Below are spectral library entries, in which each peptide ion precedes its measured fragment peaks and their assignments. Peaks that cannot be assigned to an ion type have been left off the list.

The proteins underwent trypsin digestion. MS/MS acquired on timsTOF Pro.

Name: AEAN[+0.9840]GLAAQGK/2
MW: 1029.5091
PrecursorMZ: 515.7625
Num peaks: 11
286.142 23 N[+0.9840]GL internal
315.168 14 y3-NH3
332.194 26 y3
357.176 13 AN[+0.9840]GL internal
386.202 9 y4-NH3
403.230 29 y4
474.266 81 y5
587.346 18 y6
644.372 38 y7
759.399 100 y8
830.432 61 y9
Certainty: 0.99